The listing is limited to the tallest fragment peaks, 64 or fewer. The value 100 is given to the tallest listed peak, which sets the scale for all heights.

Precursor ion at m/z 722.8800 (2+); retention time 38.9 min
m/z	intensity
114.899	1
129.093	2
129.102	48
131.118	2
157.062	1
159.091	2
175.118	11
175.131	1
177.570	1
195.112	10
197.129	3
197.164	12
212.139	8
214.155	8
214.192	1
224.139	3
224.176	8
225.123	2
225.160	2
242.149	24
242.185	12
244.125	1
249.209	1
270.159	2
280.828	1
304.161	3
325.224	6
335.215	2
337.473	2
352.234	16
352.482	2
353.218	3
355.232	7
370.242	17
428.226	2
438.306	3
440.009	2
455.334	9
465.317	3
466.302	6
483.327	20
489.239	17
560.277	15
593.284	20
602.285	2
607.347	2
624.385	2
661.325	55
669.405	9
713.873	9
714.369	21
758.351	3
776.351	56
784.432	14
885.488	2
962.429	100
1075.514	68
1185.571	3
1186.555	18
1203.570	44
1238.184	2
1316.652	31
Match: KLQIWDTAGQER - 0.35; else KIQLWDTAGQER - 0.30; else KLQLWDTAGQER - 0.30
The I/L forms fit the peaks equally well.
Peak annotations, taking the likeliest candidate:
175.12	y1
304.16	y2
489.24	y4
560.28	y5
661.33	y6
776.35	y7
962.43	y8
1075.51	y9
1203.57	y10
602.29	y10++
1316.65	y11
242.19	b2
370.24	b3
483.33	b4
669.41	b5
784.43	b6
1186.56	y10-NH3
593.28	y10-H2O++
224.18	b2-H2O
225.16	b2-NH3
352.23	b3-H2O
353.22	b3-NH3
465.32	b4-H2O
466.30	b4-NH3
214.19	a2
455.33	a4
713.87	p-H2O++
714.37	p-NH3++
214.16	internal LQ-CO
242.15	internal LQ
355.23	internal LQI
428.23	internal QIW
159.09	immonium W

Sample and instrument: Organism(s): Homo sapiens. The method of fragmentation was HCD.